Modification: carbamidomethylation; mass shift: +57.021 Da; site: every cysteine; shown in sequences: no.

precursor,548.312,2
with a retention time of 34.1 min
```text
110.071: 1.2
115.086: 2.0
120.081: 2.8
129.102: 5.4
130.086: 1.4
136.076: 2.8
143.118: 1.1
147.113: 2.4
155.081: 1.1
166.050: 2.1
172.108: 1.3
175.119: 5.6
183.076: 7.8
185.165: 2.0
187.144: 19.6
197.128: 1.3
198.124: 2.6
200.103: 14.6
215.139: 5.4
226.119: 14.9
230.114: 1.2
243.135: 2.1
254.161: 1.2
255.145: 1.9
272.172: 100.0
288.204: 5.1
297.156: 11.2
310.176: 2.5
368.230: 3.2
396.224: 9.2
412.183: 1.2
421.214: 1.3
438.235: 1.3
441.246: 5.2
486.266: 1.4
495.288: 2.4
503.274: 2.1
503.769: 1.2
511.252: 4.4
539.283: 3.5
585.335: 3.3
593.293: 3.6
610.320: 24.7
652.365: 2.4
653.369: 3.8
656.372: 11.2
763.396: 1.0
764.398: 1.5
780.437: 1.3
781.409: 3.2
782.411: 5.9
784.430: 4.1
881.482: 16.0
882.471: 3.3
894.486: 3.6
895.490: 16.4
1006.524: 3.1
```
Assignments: y1+ +R 175.119, y2+ +P 272.172, y4+ +VD 486.266, y5+ +V 585.335, y6+ +A 656.372, y7+ +Q 784.430, y8+ +P 881.482, y8++ 441.246, b2+ +TL 215.139, y2-H2O+ 254.161, y2-NH3+ 255.145, b2-H2O+ 197.128, a2+ 187.144, int QA-CO 172.108, int PQ-CO 198.124, int QA 200.103, int PQ 226.119, int PQA 297.156, int PQAV 396.224, int PQAVV 495.288, int PQAVVD 610.320
Leading candidate: TLPQAVVDPR
Confidence: 0.99
Modified residues: none | Calculated mass: 1094.6084 Da | Cleavages seen: 7 of 9 | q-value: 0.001 | Observed mass: 1094.609 Da | Stretches of unproven order: T1-L2, V7-D8

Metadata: Conditions of this sample: organism: Meandrina meandrites; material: coral nubbin (tissue with skeleton). Proteins were digested with trypsin. The experiment used Orbitrap Fusion Lumos as its mass spectrometer.